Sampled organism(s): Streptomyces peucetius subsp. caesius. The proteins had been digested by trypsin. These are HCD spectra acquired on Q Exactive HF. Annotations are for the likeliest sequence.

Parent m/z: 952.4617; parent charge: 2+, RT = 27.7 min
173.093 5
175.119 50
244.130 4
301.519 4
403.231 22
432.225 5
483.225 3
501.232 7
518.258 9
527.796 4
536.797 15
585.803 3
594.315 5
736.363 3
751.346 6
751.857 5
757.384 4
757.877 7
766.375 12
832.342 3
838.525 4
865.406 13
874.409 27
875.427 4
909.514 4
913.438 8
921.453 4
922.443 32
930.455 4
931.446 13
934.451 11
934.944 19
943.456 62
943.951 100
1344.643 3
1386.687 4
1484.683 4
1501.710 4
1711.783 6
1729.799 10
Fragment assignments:
175.119: y1
403.231: y3
518.258: y4
536.797: y8 2+
594.315: y9 2+
766.375: y13 2+
173.093: b2
244.130: b3
501.232: b6
832.342: b9
1386.687: b13
1501.710: b14
751.346: b14 2+
1729.799: b16
865.406: b16 2+
527.796: y8-H2O 2+
585.803: y9-NH3 2+
757.384: y13-H2O 2+
757.877: y13-NH3 2+
483.225: b6-H2O
1484.683: b14-NH3
1711.783: b16-H2O
943.456: prec-H2O 2+
943.951: prec-NH3 2+
Candidate sequences:
1. TAAEGASEDELRRDVER (confidence 99%)
Molecular formula: C75H126N26O32
Calculated mass: 1902.9031 Da
Explained intensity: 71%
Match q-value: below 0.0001
From protein: Rne/Rng family ribonuclease (OGH68_11815, A0ABY6I5J3)
Position in protein: 829-845
Organism: Streptomyces peucetius
Observed mass: 1902.909 Da
Residues the ladder does not order: T1-A2, G5-A6, S7-E8, E10-R13, V15-E16